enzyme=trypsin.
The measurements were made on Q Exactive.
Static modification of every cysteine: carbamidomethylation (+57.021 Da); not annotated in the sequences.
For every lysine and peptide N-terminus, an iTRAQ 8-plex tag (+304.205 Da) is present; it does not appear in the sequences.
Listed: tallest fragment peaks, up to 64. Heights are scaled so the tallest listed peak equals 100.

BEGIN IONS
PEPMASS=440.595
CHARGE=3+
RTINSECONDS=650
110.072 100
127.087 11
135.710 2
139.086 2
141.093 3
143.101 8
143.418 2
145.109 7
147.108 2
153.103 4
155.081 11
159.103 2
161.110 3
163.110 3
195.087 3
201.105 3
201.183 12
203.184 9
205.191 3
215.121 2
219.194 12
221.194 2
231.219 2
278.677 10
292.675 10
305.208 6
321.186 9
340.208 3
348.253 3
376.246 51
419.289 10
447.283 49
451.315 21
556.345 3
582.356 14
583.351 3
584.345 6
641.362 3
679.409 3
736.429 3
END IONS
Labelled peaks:
ion	m/z
Imm-H	110.07
int. GP-CO	127.09
int. GP	155.08
int. HG	195.09
b(3)++	292.68
b(4)++	321.19
y(3)++	340.21
a(1)	348.25
b(1)	376.25
a(2)	419.29
b(2)	447.28
y(1)	451.32
a(3)	556.35
y(2)	582.36
b(3)	584.35
b(4)	641.36
y(3)	679.41
y(4)	736.43
Proposed peptide: AAHGPMK
Confidence: 0.99
Chemical formula: C44[13C]14H98N16[15N]2O14S
Backbone bonds with an ion: 6 of 6
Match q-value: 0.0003
Neutral mass: 1318.763 Da
Residues the ladder does not order: none